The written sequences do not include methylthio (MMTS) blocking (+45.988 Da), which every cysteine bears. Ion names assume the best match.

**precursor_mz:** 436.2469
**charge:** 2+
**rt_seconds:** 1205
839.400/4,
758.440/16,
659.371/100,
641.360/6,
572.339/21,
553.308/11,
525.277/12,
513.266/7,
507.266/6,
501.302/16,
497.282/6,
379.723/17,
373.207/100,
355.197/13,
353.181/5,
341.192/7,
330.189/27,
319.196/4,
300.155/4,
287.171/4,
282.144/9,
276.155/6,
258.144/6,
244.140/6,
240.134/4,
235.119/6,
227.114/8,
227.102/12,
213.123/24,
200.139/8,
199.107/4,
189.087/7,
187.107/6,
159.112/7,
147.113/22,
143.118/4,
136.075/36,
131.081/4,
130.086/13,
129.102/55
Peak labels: y1 +K 147.113, y2 +E 276.155, y3 +P 373.207, y4 +K 501.302, y5 +A 572.339, y6 +S 659.371, y6²⁺ 330.189, y7 +V 758.440, y7²⁺ 379.723, b2 +(ac)-AV 213.123, b3 +S 300.155, y1-H2O 129.102, y1-NH3 130.086, y2-H2O 258.144, y3-H2O 355.197, y6-H2O 641.360, b3-H2O 282.144, b4-H2O 353.181, internal-VS-CO 159.112, internal-VS 187.107, internal-PE-CO 199.107, internal-AK 200.139, internal-PE 227.102, internal-SAK 287.171
Top candidate: (ac)-AVSAKPEK [99%]
Modifications: acetylation on the N-terminus
Calculated monoisotopic mass: 870.4811 Da
Bonds covered: 7 of 7
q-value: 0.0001
Measured neutral mass: 870.479 Da
Residues the ladder does not order: none
Further peaks fit a co-eluting peptide: SRPPSYSEDGNPHATK/4 at m/z 436.46, with b2 244.140, y3 319.196, b3 341.192, b5 525.277, y5 553.308, y8 839.400

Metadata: The sample comes from Marchantia polymorpha. Proteolysis: trypsin. Instrument used: Orbitrap Exploris 480. Fragmentation used: HCD.